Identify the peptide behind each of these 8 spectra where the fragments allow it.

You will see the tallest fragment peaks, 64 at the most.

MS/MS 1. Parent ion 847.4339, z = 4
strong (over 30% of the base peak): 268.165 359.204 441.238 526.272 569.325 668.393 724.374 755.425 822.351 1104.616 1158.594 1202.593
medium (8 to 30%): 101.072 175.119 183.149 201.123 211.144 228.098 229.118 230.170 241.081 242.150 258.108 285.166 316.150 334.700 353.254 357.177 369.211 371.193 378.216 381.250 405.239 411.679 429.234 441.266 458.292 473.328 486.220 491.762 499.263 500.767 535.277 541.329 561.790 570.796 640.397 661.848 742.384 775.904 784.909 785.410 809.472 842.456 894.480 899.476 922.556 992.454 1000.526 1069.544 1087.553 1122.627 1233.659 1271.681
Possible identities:
  [+229.1629]-GPGQVSSGTSALSLDLQEVEPLGLPQAS[+79.9663]PSR (0.99)
PTMs: a TMT 6/10/11-plex tag on the N-terminus and phosphorylation on S28 | Precursor mass error: +2.8 ppm | Share of listed intensity explained: 72% | Observed mass: 3385.706 Da | Stretches of unproven order: G1-G3, S13-E20, P21-L22, G23-L24, P25-S28, P29-S30
Peak identities: 101.072 is immonium Q | 175.119 is y1 | 183.149 is internal PL-CO | 201.123 is internal LS | 211.144 is internal PL | 229.118 is internal LD | 230.170 is cleaved tag | 242.150 is internal LQ | 258.108 is internal QE | 268.165 is internal PLG | 316.150 is internal SLD | 357.177 is internal DLQ | 359.204 is y3 | 371.193 is internal LQE | 381.250 is internal PLGL | 411.679 is y7(2+) | 429.234 is internal LSLD | 441.266 is b3 | 486.220 is internal DLQE | 499.263 is y5-H3PO4 | 541.329 is a4 | 569.325 is b4 | 640.397 is a5 | 668.393 is b5 | 724.374 is y7-H3PO4 | 755.425 is b6 | 822.351 is y7 | 842.456 is b7 | 894.480 is y9-H3PO4 | 899.476 is b8 | 992.454 is y9 | 1000.526 is b9 | 1069.544 is b10-H2O | 1087.553 is b10 | 1104.616 is y11-H3PO4 | 1158.594 is b11 | 1202.593 is y11 | 1233.659 is y12-H3PO4 | 1271.681 is b12

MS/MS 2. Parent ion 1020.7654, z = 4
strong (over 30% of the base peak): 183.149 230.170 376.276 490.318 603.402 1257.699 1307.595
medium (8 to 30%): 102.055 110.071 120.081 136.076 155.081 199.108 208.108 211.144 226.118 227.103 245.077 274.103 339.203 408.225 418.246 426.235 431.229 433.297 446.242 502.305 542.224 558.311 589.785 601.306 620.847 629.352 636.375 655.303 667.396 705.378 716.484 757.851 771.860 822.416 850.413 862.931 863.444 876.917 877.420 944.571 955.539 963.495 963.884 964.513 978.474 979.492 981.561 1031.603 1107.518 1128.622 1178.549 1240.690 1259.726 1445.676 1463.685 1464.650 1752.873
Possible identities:
  [+229.1629]-SPSGFSADEAESSPPLPGALS[+79.9663]PLYGVPESNNLLGGK[+229.1629] (0.40)
  [+229.1629]-SPSGFSADEAESS[+79.9663]PPLPGALSPLYGVPESNNLLGGK[+229.1629] (0.40)
  [+229.1629]-SPSGFSADEAESSPPLPGALSPLY[+79.9663]GVPESNNLLGGK[+229.1629] (0.05)
Too few site-determining ions to place the modification firmly.
Observed mass: 4079.032 Da
Peak identities, assuming the first: 102.055 is immonium E | 120.081 is immonium F | 136.076 is immonium Y | 155.081 is internal PG | 183.149 is internal PL-CO | 199.108 is internal PE-CO | 211.144 is internal PL | 226.118 is internal PGA | 227.103 is internal PE | 230.170 is cleaved tag | 245.077 is internal DE | 274.103 is internal SAD | 339.203 is internal LPGA | 376.276 is y1 | 431.229 is internal PLYG | 433.297 is y2 | 490.318 is y3 | 542.224 is internal PESNN | 558.311 is b4 | 603.402 is y4 | 629.352 is y10(2+) | 655.303 is internal PESNNL | 705.378 is b5 | 716.484 is y5 | 863.444 is b7 | 944.571 is y7 | 978.474 is b8 | 1031.603 is y8 | 1107.518 is b9 | 1178.549 is b10 | 1257.699 is y10 | 1307.595 is b11 | 1752.873 is y32-H2O(2+)

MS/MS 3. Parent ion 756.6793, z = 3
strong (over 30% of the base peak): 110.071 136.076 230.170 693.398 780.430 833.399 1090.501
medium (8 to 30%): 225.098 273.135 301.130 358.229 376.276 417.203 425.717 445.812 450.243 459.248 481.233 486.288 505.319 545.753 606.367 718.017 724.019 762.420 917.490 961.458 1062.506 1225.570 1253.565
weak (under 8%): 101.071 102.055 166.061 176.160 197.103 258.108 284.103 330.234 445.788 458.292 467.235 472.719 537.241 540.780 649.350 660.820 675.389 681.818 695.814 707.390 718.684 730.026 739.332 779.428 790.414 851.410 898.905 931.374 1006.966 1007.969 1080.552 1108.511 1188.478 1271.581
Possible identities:
  [+229.1629]-QQYS[+79.9663]DQEYHSSTEK[+229.1629] (0.99)
PTMs: a TMT 6/10/11-plex tag on the N-terminus, phosphorylation on S4 and a TMT 6/10/11-plex tag on K14 | Precursor mass error: +0.5 ppm | Share of listed intensity explained: 79% | Observed mass: 2267.016 Da | Stretches of unproven order: S4-D5, Q6-E7
Peak identities: 101.071 is immonium Q | 102.055 is immonium E | 110.071 is immonium H | 136.076 is immonium Y | 197.103 is internal HS-CO | 225.098 is internal HS | 230.170 is cleaved tag | 258.108 is internal QE | 273.135 is internal YH-CO | 301.130 is internal YH | 330.234 is a1 | 358.229 is b1 | 376.276 is y1 | 450.243 is y6-H2O(2+) | 458.292 is a2 | 459.248 is y6(2+) | 486.288 is b2 | 505.319 is y2 | 540.780 is y7(2+) | 606.367 is y3 | 649.350 is b3 | 660.820 is y9-NH3(2+) | 675.389 is y4-H2O | 693.398 is y4 | 695.814 is b9-H3PO4(2+) | 724.019 is precursor-H3PO4(3+) | 739.332 is b10-H3PO4(2+) | 762.420 is y5-H2O | 780.430 is y5 | 833.399 is b5-H3PO4 | 917.490 is y6 | 931.374 is b5 | 961.458 is b6-H3PO4 | 1080.552 is y7 | 1090.501 is b7-H3PO4 | 1188.478 is b7 | 1253.565 is b8-H3PO4

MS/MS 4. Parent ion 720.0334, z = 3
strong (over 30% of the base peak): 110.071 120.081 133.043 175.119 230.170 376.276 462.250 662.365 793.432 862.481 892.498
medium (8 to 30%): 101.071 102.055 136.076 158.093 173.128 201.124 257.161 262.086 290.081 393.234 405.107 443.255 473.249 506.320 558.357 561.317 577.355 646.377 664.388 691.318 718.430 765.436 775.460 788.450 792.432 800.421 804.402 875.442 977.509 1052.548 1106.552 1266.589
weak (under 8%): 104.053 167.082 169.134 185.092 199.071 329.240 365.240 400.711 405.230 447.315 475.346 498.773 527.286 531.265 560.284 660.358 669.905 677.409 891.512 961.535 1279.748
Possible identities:
  [+229.1629]-YIASEVC[+57.0215]EDSITVGMVR (0.99)
PTMs: a TMT 6/10/11-plex tag on the N-terminus and carbamidomethylation on C7 | Precursor mass error: +6.2 ppm | Share of listed intensity explained: 66% | Observed mass: 2157.078 Da | Stretches of unproven order: S10-I11, M15-V16
Peak identities: 102.055 is immonium E | 104.053 is immonium M | 133.043 is immonium C(cam) | 136.076 is immonium Y | 158.093 is y1-NH3 | 173.128 is internal SI-CO | 175.119 is y1 | 201.124 is internal SI | 230.170 is cleaved tag | 257.161 is y2-NH3 | 262.086 is internal C[+57.0215]E-CO | 290.081 is internal C[+57.0215]E | 365.240 is a1 | 393.234 is b1 | 405.107 is internal C[+57.0215]ED | 405.230 is y3 | 462.250 is y4 | 506.320 is b2 | 561.317 is y5 | 577.355 is b3 | 646.377 is b4-H2O | 662.365 is y6 | 664.388 is b4 | 765.436 is a5 | 793.432 is b5 | 862.481 is y8 | 892.498 is b6 | 977.509 is y9 | 1106.552 is y10 | 1266.589 is y11

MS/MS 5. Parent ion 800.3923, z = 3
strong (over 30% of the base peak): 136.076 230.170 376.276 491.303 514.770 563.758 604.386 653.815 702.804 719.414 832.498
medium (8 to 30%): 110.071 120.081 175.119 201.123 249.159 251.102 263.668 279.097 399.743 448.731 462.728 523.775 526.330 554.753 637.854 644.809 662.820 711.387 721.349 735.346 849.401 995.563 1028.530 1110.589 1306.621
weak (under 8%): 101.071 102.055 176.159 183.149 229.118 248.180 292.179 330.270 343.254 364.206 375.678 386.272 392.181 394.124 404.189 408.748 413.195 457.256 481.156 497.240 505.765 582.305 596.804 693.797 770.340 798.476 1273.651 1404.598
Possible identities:
  [+229.1629]-RAS[+79.9663]GSGVSDYDYLDLDK[+229.1629] (0.98)
PTMs: a TMT 6/10/11-plex tag on the N-terminus, phosphorylation on S3 and a TMT 6/10/11-plex tag on K17 | Precursor mass error: +3.8 ppm | Share of listed intensity explained: 80% | Observed mass: 2398.155 Da | Stretches of unproven order: A2-G6, S8-D9
Peak identities: 136.076 is immonium Y | 201.123 is internal LD-CO | 229.118 is internal LD | 230.170 is cleaved tag | 251.102 is internal DY-CO | 263.668 is b3-H3PO4(2+) | 279.097 is internal DY | 292.179 is b4-H3PO4(2+) | 364.206 is b6-H3PO4(2+) | 375.678 is b5-H2O(2+) | 376.276 is y1 | 386.272 is b1 | 392.181 is internal DYL | 394.124 is internal DYD | 404.189 is b6-H2O(2+) | 413.195 is b6(2+) | 457.256 is b8-H3PO4(2+) | 462.728 is b7(2+) | 481.156 is internal SDYD | 491.303 is y2 | 497.240 is b8-H2O(2+) | 514.770 is b9-H3PO4(2+) | 526.330 is b3-H3PO4 | 554.753 is b9-H2O(2+) | 563.758 is b9(2+) | 604.386 is y3 | 653.815 is b11-H3PO4(2+) | 693.797 is b11-H2O(2+) | 702.804 is b11(2+) | 719.414 is y4 | 735.346 is b12-H3PO4(2+) | 832.498 is y5 | 849.401 is b14-H3PO4(2+) | 995.563 is y6 | 1028.530 is b9-H3PO4 | 1110.589 is y7 | 1273.651 is y8 | 1306.621 is b11-H3PO4 | 1404.598 is b11

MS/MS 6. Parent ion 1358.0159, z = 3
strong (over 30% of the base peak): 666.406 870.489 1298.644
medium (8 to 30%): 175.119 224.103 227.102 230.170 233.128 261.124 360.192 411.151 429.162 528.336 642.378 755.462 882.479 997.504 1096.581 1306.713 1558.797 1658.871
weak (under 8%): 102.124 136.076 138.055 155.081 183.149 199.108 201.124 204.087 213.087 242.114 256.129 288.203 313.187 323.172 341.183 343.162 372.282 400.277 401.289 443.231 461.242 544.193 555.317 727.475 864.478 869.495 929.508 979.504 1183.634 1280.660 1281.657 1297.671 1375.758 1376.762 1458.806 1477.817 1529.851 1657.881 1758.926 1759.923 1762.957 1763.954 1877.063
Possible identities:
  [+229.1629]-GIQNIDPESDPYVTPGSVLGGTATS[+79.9663]PIVDTDHQLLR (0.75)
  [+229.1629]-GIQNIDPESDPYVT[+79.9663]PGSVLGGTATSPIVDTDHQLLR (0.05)
Too few site-determining ions to place the modification firmly.
Observed mass: 4071.026 Da
Peak identities, assuming the first: 136.076 is immonium Y | 155.081 is internal PG | 175.119 is y1 | 199.108 is internal TP | 201.124 is internal VT | 213.087 is internal DP | 224.103 is internal PGS-H2O | 227.102 is internal PE | 230.170 is cleaved tag | 233.128 is internal PY-CO | 242.114 is internal PGS | 256.129 is internal TPG | 261.124 is internal PY | 288.203 is y2 | 341.183 is internal PGSV | 343.162 is internal NID | 360.192 is internal PYV | 372.282 is a2 | 400.277 is b2 | 401.289 is y3 | 429.162 is internal DPES | 461.242 is internal PYVT | 528.336 is b3 | 642.378 is b4 | 666.406 is y5 | 755.462 is b5 | 864.478 is y7-H2O | 870.489 is b6 | 882.479 is y7 | 979.504 is y8-H2O | 997.504 is y8 | 1096.581 is b8 | 1298.644 is b10 | 1306.713 is y11

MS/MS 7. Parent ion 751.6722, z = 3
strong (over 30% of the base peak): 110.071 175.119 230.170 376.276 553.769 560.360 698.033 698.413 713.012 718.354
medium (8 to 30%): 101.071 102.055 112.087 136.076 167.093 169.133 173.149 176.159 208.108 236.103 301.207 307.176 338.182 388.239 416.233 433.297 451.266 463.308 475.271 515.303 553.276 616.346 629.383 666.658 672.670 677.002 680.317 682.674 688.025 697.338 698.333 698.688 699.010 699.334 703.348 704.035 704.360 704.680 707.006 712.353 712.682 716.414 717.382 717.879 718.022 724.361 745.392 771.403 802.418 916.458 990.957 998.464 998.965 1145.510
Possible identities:
  [+229.1629]-DAVTEGNC[+57.0215]S[+79.9663]PVSS[+79.9663]PSK[+229.1629] (0.90)
PTMs: a TMT 6/10/11-plex tag on the N-terminus, carbamidomethylation on C8, phosphorylation on S9, phosphorylation on S13 and a TMT 6/10/11-plex tag on K16 | Precursor mass error: +4.8 ppm | Share of listed intensity explained: 30% | Observed mass: 2251.995 Da | Stretches of unproven order: D1-A2, C8-S13
Peak identities: 102.055 is immonium E | 230.170 is cleaved tag | 376.276 is y1 | 388.239 is a2 | 416.233 is b2 | 463.308 is y2 | 515.303 is b3 | 560.360 is y3 | 616.346 is b4 | 629.383 is y4-H3PO4 | 716.414 is y5-H3PO4 | 745.392 is b5 | 802.418 is b6 | 916.458 is b7 | 1145.510 is b9-H3PO4

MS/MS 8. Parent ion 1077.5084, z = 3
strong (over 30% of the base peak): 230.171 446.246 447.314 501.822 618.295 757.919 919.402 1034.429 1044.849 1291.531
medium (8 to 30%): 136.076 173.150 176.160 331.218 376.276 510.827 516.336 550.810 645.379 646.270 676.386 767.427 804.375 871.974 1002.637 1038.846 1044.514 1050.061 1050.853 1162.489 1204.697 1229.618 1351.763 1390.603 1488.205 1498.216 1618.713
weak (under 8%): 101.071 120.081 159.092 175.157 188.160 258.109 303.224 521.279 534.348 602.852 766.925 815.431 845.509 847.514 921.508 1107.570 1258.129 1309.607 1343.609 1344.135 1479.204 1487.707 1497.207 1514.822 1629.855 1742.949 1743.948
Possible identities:
  [+229.1629]-TDGDWDDQEVLDYFSDK[+229.1629]ES[+79.9663]AK[+229.1629] (0.98)
PTMs: a TMT 6/10/11-plex tag on the N-terminus, a TMT 6/10/11-plex tag on K17, phosphorylation on S19 and a TMT 6/10/11-plex tag on K21 | Precursor mass error: +2.6 ppm | Share of listed intensity explained: 81% | Observed mass: 3229.503 Da | Stretches of unproven order: G3-D4, L11-D12, Y13-D16, K17-S19
Peak identities: 101.071 is immonium Q | 120.081 is immonium F | 136.076 is immonium Y | 159.092 is immonium W | 230.171 is cleaved tag | 258.109 is internal QE | 303.224 is a1 | 331.218 is b1 | 376.276 is y1 | 446.246 is b2 | 447.314 is y2 | 501.822 is y5-H3PO4(2+) | 516.336 is y3-H3PO4 | 550.810 is y5(2+) | 602.852 is y7-H3PO4(2+) | 618.295 is b4 | 645.379 is y4-H3PO4 | 676.386 is y8-H3PO4(2+) | 757.919 is y9-H3PO4(2+) | 804.375 is b5 | 815.431 is y10-H3PO4(2+) | 871.974 is y11-H3PO4(2+) | 919.402 is b6 | 921.508 is y12-H3PO4(2+) | 1002.637 is y5-H3PO4 | 1034.429 is b7 | 1044.849 is precursor-H3PO4(3+) | 1050.061 is y14-H3PO4(2+) | 1107.570 is y15-H3PO4(2+) | 1162.489 is b8 | 1204.697 is y7-H3PO4 | 1258.129 is y17-H3PO4(2+) | 1291.531 is b9 | 1343.609 is b19-H3PO4(2+) | 1351.763 is y8-H3PO4 | 1390.603 is b10 | 1514.822 is y9-H3PO4 | 1618.713 is b12 | 1629.855 is y10-H3PO4 | 1742.949 is y11-H3PO4 | 1743.948 is y11-H3PO4 13C

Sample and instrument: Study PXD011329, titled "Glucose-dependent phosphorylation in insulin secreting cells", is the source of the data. The sample under study is from Rattus norvegicus. Digestion was done with trypsin. Source instrument: LTQ Orbitrap Elite.